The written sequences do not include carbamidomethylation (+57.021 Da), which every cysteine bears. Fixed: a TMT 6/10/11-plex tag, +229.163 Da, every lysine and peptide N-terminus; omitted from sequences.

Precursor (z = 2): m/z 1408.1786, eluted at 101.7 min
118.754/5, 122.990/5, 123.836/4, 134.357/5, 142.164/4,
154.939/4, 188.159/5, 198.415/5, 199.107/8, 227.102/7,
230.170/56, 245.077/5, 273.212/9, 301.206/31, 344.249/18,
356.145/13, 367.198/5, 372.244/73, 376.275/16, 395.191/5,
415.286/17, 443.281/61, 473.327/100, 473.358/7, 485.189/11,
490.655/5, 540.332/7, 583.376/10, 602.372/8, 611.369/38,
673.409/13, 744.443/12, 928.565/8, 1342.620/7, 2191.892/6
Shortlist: {"AAAPAPEEEMDECEQALAAEPK": "confident"}
Mods: only the fixed ones
Precursor error: -1.1 ppm
Matched intensity: 88%
Backbone bonds with an ion: 11 of 21
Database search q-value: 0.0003
Observed mass: 2814.343 Da
Stretches of unproven order: P6-Q15, A16-L17
Peak annotations: y2 473.33; b2 372.24; b3 443.28; cleaved tag 230.17; b5 611.37; b1 301.21; a2 344.25; a3 415.29; y1 376.28; y4 673.41; internal PEE 356.15; y5 744.44; internal PEEE 485.19; a5 583.38; a1 273.21; y3 602.37; internal PE-CO 199.11; y7 928.57; b4 540.33; internal PE 227.10; internal DE 245.08; internal PAPE 395.19

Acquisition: organism=Homo sapiens. Sample conditions: strain: KKU-213; material: biliary tract cancer cells; extract: whole proteome. Proteolytic enzyme: trypsin. Instrument of acquisition: Q Exactive.